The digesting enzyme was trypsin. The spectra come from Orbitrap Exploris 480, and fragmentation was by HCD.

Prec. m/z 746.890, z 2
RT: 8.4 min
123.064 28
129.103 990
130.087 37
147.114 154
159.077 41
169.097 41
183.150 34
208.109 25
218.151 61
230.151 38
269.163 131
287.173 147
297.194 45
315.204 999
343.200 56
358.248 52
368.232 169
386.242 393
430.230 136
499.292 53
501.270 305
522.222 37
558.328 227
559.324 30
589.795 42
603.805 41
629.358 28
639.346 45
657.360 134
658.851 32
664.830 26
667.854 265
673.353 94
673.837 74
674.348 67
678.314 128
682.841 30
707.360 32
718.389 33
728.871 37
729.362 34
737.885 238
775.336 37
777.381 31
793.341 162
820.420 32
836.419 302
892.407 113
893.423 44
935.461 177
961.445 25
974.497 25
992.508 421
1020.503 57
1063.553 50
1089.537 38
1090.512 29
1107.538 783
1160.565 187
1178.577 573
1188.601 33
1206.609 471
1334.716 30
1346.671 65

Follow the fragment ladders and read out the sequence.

Given a precursor m/z of 746.890 and a charge of 2+, the neutral mass equals 1491.765 Da.

y ions: C-terminus first, starting mass water plus a proton (19.018):
y1 147.114: +128.096 = K
y2 218.151: +71.037 = A
y3 315.204: +97.053 = P
y4 430.230: +115.026 = D
y5 558.328: +128.098 = K
y6 673.353: +115.025 = D
y7 836.419: +163.066 = Y
y? 992.508: +156.089 = a gap that could be R, or G + V
y? 1107.538: +115.030 = D
y? 1206.609: +99.071 = V
What remains between the final y ion and the whole peptide (MH+)? 286.16 = a gap of unknown composition

b ions in order from the N-terminus, measured from a proton (1.007):
b2 159.077: +158.070 = a gap that could be A + S, or G + T
b3 287.173: +128.096 = K
b4 386.242: +99.069 = V
b5 501.270: +115.028 = D
b? 657.360: +156.090 = a gap that could be R, or G + V
b? 820.420: +163.060 = Y
b? 935.461: +115.041 = D
b? 1063.553: +128.092 = K
b? 1178.577: +115.024 = D
b? 1346.671: +168.094 = a gap that could be A + P
Subtract the last b ion from the whole peptide (MH+, less water): 128.09 = K

The steps fix <158.070>KVD<156.090>YDKDPAK, where a mass stands for residues that they leave open.

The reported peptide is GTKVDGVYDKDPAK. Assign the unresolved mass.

GT accounts for the 158.070 gap (calc. 158.069).
GV accounts for the 156.090 gap (calc. 156.090).
The peptide's calculated mass is 1491.757 Da.

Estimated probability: 0.99
Assignments: y1-H2O (129.103), y1-NH3 (130.087), y1 (147.114), b2 (159.077), PA internal (169.097), y2 (218.151), TK internal (230.151), b3-H2O (269.163), b3 (287.173), y3-H2O (297.194), y3 (315.204), KVD internal (343.200), a4 (358.248), b4-H2O (368.232), b4 (386.242), y4 (430.230), b5 (501.270), YDKD internal (522.222), y5 (558.328), b11++ (589.795), y11++ (603.805), b7-H2O (639.346), b7 (657.360), y12-H2O++ (658.851), b13-H2O++ (664.830), y12++ (667.854), y6 (673.353), b13++ (673.837), precursor-H2O++ (737.885), b8 (820.420), y7 (836.419), b9 (935.461), y9-H2O (974.497), y9 (992.508), b10 (1063.553), y10-H2O (1089.537), y10-NH3 (1090.512), y10 (1107.538), b11-H2O (1160.565), b11 (1178.577), y11-H2O (1188.601), y11 (1206.609), b13 (1346.671)